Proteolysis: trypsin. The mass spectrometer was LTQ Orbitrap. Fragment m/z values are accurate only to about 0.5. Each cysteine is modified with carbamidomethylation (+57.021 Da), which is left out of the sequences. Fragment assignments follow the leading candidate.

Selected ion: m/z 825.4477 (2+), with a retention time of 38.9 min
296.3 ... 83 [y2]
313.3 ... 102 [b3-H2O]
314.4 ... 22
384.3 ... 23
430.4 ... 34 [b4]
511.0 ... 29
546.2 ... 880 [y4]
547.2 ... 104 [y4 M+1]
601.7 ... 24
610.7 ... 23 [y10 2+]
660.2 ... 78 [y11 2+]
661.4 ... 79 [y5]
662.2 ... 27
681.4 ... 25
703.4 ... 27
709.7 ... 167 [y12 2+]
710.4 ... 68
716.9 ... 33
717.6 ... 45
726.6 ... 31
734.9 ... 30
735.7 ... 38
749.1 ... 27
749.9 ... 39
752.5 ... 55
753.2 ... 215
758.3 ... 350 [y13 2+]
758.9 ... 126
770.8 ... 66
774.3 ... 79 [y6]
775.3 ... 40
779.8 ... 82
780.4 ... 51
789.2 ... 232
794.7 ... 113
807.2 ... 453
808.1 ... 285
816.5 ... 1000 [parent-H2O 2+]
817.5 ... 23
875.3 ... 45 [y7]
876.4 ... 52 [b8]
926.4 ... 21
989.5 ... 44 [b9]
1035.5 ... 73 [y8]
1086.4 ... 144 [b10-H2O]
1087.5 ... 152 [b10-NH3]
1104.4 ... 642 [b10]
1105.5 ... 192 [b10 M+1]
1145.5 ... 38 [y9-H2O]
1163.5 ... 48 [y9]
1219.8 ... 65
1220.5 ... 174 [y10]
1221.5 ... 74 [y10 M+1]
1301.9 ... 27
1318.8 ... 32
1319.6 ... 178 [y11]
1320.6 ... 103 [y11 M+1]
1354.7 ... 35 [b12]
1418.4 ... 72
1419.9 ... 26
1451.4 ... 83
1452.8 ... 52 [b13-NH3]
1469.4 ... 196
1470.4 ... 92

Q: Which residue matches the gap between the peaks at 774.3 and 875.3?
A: The difference is 101.0, which corresponds to threonine (T), residue mass 101.0.

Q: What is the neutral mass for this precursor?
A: 1648.881 Da [(m/z − 1.00728) × 2].

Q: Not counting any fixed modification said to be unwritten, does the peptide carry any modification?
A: Yes. Present: a heavy SILAC label on K1 and a heavy SILAC label on R14.

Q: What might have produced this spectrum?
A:
1) K[+6.0201]PVVGQCTIDHLDR[+6.0201] [99%]

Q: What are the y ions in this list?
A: y2, y4, y5, y6, y7, y8, y9, y10, y11, y12 and y13.

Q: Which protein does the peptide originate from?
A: Myoferlin (Myof, Q69ZN7), residues 1373 to 1386.